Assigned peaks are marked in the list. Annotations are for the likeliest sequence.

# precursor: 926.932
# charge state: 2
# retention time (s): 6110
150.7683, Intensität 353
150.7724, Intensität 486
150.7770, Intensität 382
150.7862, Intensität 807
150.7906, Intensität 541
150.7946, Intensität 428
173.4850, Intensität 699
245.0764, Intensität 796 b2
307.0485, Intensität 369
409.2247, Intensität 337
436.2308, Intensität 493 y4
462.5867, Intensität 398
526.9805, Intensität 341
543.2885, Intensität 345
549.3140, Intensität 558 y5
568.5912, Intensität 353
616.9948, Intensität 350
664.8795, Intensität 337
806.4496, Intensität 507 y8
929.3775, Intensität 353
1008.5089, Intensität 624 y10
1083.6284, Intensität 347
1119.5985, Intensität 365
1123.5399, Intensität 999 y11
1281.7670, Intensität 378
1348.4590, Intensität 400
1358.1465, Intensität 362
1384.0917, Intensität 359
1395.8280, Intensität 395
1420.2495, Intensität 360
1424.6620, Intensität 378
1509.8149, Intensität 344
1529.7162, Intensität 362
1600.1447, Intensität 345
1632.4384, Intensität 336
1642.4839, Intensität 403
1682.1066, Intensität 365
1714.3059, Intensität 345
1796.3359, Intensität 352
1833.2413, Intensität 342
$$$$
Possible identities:
1. DEVGDTLDDSSAVLGFGR (90%)
Molecular formula: C77H121N21O32
Share of listed intensity explained: 23%
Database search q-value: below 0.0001
Precursor neutral mass: 1851.849 Da
Order not fixed by the main ion series: D1-E2, V3-L7, D9-S10, S11-V13, G15-R18

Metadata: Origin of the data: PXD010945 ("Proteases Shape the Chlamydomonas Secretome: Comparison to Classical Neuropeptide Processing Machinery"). The origin of the sample is Chlamydomonas reinhardtii. Conditions of this sample: material: soluble secretome of mating gametes; extract: SDS-PAGE gel slice, tryptic digest. Digest: trypsin. Data were collected on Orbitrap Fusion.